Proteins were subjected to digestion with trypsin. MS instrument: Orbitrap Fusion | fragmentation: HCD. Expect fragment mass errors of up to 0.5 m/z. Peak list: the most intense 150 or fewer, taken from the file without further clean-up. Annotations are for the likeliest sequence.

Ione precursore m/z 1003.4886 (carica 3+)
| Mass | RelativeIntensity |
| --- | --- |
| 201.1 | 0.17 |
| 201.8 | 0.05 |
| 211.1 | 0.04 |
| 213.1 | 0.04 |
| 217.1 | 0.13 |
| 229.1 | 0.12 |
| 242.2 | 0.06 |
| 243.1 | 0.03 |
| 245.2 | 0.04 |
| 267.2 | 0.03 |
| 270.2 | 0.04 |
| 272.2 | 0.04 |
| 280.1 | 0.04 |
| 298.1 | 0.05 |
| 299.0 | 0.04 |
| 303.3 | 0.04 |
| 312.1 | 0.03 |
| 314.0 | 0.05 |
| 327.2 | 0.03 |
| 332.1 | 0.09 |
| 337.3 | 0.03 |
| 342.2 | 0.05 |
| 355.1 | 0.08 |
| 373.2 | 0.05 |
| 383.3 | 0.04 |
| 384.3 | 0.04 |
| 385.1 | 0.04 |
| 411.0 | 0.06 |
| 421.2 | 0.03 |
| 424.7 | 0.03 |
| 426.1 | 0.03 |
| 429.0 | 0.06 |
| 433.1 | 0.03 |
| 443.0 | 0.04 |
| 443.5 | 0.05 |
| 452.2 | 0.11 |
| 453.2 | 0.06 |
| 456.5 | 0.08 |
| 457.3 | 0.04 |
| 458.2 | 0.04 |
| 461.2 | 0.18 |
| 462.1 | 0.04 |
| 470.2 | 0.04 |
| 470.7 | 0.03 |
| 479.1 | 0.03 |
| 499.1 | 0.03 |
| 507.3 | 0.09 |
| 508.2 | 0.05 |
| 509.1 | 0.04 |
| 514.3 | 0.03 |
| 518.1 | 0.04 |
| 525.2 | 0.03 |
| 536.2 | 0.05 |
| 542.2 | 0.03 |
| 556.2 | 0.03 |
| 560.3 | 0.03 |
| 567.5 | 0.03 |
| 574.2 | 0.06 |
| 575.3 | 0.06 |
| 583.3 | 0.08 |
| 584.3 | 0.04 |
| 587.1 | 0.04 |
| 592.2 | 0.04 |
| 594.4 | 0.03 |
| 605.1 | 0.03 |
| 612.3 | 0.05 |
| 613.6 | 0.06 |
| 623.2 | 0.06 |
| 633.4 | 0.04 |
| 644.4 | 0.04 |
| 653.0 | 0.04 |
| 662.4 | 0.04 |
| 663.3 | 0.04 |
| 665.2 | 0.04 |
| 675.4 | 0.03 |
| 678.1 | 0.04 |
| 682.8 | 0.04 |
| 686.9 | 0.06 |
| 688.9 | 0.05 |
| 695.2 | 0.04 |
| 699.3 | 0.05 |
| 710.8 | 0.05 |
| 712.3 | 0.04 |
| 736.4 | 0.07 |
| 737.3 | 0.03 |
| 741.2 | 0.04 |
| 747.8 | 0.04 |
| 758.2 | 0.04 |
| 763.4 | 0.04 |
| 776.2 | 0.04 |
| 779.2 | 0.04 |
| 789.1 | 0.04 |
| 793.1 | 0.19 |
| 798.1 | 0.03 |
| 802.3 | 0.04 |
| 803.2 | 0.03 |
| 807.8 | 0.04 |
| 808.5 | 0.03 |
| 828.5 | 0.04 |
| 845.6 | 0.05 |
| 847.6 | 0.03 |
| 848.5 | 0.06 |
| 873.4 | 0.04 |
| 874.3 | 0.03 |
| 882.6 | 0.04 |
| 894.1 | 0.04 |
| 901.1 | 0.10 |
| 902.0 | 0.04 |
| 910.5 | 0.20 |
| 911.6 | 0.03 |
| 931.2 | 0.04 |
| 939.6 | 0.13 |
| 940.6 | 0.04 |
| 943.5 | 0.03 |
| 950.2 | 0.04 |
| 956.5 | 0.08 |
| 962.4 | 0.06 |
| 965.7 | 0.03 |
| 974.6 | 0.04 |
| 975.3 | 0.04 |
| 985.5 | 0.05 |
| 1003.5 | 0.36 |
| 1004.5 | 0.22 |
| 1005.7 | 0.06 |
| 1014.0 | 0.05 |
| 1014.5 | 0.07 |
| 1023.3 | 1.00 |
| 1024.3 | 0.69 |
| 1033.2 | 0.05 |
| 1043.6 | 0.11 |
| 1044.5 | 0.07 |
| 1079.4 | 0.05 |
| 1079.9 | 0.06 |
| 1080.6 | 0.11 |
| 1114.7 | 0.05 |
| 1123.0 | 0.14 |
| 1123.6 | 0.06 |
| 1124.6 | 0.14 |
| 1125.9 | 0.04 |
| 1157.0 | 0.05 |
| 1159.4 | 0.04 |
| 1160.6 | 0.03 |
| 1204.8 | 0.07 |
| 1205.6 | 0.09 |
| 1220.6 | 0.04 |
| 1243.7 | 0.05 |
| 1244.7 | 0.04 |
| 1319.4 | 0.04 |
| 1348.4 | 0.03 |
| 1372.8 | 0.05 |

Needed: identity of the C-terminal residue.
The residue is lysine (K).

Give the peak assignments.
y(7) at 828.5 | y(8) at 956.5 | y(9) at 1043.6 | y(11) at 1243.7 | y(12) at 1372.8 | y(14)++ at 793.1 | y(16)++ at 901.1 | y(18)++ at 1023.3 | y(20)++ at 1123.0 | b(2) at 229.1 | b(4) at 373.2 | b(5) at 470.2 | y(8)-NH3 at 939.6 | b(4)-H2O at 355.1 | b(5)-H2O at 452.2 | b(6)-H2O at 583.3 | a(2) at 201.1 | b(6)-H2O iso1 at 584.3 | y(8)-NH3 iso1 at 940.6 | y(9) iso1 at 1044.5 | y(11) iso1 at 1244.7

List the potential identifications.
EVSGPMYSLPFSEPDESISQSERPVLK
Assignment confidence: confident